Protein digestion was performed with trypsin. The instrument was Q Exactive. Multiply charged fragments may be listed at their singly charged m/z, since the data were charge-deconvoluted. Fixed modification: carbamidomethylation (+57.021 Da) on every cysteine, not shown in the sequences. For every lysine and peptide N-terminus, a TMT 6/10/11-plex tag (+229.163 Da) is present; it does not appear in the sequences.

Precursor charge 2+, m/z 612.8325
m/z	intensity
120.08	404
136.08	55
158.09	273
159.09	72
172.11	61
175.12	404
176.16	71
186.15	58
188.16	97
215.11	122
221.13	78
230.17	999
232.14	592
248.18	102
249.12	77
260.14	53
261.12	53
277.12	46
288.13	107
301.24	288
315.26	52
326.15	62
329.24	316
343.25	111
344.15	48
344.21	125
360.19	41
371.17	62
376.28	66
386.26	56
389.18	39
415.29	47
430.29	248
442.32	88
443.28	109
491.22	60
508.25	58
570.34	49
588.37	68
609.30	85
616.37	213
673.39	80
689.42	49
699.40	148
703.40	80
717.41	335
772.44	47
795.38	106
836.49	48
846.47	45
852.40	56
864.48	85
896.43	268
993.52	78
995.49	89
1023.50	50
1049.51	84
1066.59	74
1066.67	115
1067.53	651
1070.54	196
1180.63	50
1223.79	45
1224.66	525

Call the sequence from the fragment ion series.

The neutral mass is 1223.650 Da for the 2+ precursor at m/z 612.8325.

y series, read from the C-terminus, beginning at water plus a proton (19.018):
y1 175.12: +156.10 = R
y2 232.14: +57.02 = G
y4 508.25: +276.11 = a gap, perhaps E + F
y5 609.30: +101.05 = T
y6 795.38: +186.08 = W
y7 896.43: +101.05 = T
Final y -> MH+: 328.23 = V with the terminal +229.16

b series read N-terminus first; origin at a proton (1.007):
b1 329.24: +328.23 = V with the terminal +229.16
b2 430.29: +101.05 = T
b3 616.37: +186.08 = W
b4 717.41: +101.04 = T
b5 864.48: +147.07 = F
b6 993.52: +129.04 = E
End of the b ladder to MH+ - H2O: 213.13 = a gap, perhaps G + R, or N + V

The peptide assignment is VTWTFEGR, for which the calculated mass is 1223.650 Da.

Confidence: 99%
Matched peaks: whole tag 230.17, y2 232.14, p 1224.66, immonium F 120.08, y1 175.12, b4 717.41, b1 329.24, a1 301.24, y1-NH3 158.09, y7 896.43, b2 430.29, b3 616.37, b4-H2O 699.40, y2-NH3 215.11, internal-TW 288.13, y6 795.38, y5 609.30, b5 864.48, b6 993.52, internal-TF-CO 221.13, internal-TF 249.12, immonium W 159.09, a3 588.37, internal-TWT-H2O 371.17, y4-NH3 491.22, y4 508.25, internal-TW-CO 260.14, a4 689.42, a5 836.49, y3-NH3 344.15, internal-FE 277.12, b5-H2O 846.47, internal-TWT 389.18